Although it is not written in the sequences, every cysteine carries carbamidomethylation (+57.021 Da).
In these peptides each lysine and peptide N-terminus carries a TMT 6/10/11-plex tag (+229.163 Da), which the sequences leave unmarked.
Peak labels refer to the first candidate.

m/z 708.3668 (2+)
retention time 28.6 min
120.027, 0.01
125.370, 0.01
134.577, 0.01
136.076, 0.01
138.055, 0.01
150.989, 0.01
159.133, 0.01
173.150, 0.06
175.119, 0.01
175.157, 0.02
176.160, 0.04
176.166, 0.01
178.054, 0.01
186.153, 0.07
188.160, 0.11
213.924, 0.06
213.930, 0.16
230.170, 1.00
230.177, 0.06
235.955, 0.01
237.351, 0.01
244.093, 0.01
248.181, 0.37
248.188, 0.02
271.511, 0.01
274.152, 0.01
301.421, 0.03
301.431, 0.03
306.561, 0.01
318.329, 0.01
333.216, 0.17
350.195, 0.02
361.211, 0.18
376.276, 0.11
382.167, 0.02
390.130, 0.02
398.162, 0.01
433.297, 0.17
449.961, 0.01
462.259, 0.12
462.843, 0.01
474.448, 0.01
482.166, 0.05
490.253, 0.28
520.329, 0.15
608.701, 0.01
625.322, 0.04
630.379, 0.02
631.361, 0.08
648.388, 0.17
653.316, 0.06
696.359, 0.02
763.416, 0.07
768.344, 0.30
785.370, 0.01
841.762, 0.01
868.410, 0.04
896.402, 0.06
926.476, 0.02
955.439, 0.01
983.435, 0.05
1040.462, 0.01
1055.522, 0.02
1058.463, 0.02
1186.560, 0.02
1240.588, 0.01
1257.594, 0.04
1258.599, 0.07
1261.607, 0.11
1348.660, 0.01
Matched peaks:
* 376.276 = y(1)
* 433.297 = y(2)
* 520.329 = y(3)
* 648.388 = y(4)
* 763.416 = y(5)
* 926.476 = y(6)
* 1055.522 = y(7)
* 361.211 = b(1)
* 490.253 = b(2)
* 653.316 = b(3)
* 768.344 = b(4)
* 896.402 = b(5)
* 983.435 = b(6)
* 1040.462 = b(7)
* 630.379 = y(4)-H2O
* 631.361 = y(4)-NH3
* 333.216 = a(1)
* 462.259 = a(2)
* 625.322 = a(3)
* 868.410 = a(5)
* 955.439 = a(6)
* 244.093 = internal-DQ
* 136.076 = immonium Y
* 230.170 = whole tag
Peptide matches:
1. MEYDQSGK: confident
Molecular formula: C55[13C]8H100N12[15N]2O20S | Mass error: +1.6 ppm | Matched intensity: 65% | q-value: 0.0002 | From protein: Teneurin-1 (Tenm1, Q9WTS4) | Residues: 1869-1876 | Neutral mass: 1414.719 Da

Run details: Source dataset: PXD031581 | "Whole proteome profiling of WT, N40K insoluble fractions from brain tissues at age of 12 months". The biological material was derived from Mus musculus. Sample conditions: run type: fraction series; material: hippocampus; time: 12 months of age; extract: RIPA-insoluble fraction (8 M urea, 2% SDS); tmt mix: wild type and N40K transgenic; fraction: 35. Protease used: trypsin. MS/MS on Q Exactive HF, fragmentation by HCD.